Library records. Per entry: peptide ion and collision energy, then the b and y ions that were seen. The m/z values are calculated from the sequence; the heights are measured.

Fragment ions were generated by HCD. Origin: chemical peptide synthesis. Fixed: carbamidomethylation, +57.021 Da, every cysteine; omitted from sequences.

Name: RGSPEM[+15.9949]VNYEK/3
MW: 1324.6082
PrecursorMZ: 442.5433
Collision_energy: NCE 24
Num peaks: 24
147.113 171 y1+
199.611 199 b4++
214.130 55 b2+
264.132 110 b5++
276.155 117 y2+
277.134 20 y4++
301.162 719 b3+
326.669 53 y5++
337.650 325 b6++
387.184 29 b7++
398.215 72 b4+
400.186 90 y6++
439.219 198 y3+
444.206 27 b8++
513.234 39 y8++
525.737 49 b9++
527.257 999 b5+
553.262 747 y4+
652.330 886 y5+
674.293 376 b6+
773.361 43 b7+
799.365 379 y6+
887.404 57 b8+
928.408 28 y7+

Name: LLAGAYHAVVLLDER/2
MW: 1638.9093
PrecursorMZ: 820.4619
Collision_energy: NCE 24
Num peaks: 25
175.119 161 y1+
227.175 133 b2+
304.162 880 y2+
419.188 101 y3+
426.271 144 b5+
526.298 114 y9++
532.273 73 y4+
645.357 161 y5+
671.859 291 y12++
707.378 999 y13++
726.393 250 b7+
744.425 282 y6+
763.920 146 y14++
797.430 241 b8+
843.493 242 y7+
896.499 229 b9+
914.531 481 y8+
995.567 200 b10+
1051.589 672 y9+
1108.651 145 b11+
1214.653 306 y10+
1285.690 73 y11+
1336.762 556 b13+
1342.711 107 y12+
1413.749 185 y13+

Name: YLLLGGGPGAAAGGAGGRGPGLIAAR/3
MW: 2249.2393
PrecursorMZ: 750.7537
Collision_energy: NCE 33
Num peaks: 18
175.119 281 y1+
277.155 507 b2+
390.239 154 b3+
605.344 78 y14++
640.863 36 y15++
676.381 118 y16++
711.900 41 y17++
740.411 60 y18++
754.457 26 y8+
788.937 217 y19++
817.448 149 y20++
845.958 234 y21++
874.469 999 y22++
931.011 427 y23++
970.536 26 b11+
987.553 154 y24++
1038.571 25 b25++
1340.696 23 b17+

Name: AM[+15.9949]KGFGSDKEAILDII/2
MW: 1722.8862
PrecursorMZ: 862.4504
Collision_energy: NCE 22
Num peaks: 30
219.080 36 b2+
245.186 39 y2+
347.175 25 b3+
360.213 8 y3+
404.196 14 b4+
473.297 36 y4+
551.265 34 b5+
569.763 12 b11++
586.381 13 y5+
608.286 13 b6+
626.306 86 b12++
682.848 230 b13++
695.318 9 b7+
740.361 673 b14++
753.414 52 y14++
796.903 999 b15++
810.345 28 b8+
826.932 9 y15++
914.556 17 y8+
938.440 9 b9+
1067.483 15 b10+
1116.615 4 y10+
1138.520 20 b11+
1173.636 17 y11+
1251.604 58 b12+
1320.705 7 y12+
1364.688 23 b13+
1377.726 24 y13+
1479.715 11 b14+
1505.821 5 y14+

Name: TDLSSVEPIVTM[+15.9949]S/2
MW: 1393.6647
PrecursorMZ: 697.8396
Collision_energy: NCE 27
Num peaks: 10
217.082 354 b2+
253.085 472 y2+
330.166 297 b3+
354.133 999 y3+
417.198 180 b4+
453.201 163 y4+
663.338 878 y6+
732.341 292 b7+
792.381 245 y7+
942.478 174 b9+

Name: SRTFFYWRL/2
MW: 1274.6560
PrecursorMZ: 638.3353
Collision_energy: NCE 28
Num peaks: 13
132.102 70 y1+
244.140 196 b2+
288.203 108 y2+
474.282 137 y3+
492.257 93 b4+
572.788 999 b8++
594.819 124 y8++
637.346 306 y4+
784.414 316 y5+
802.388 558 b6+
931.482 354 y6+
988.468 327 b7+
1032.530 758 y7+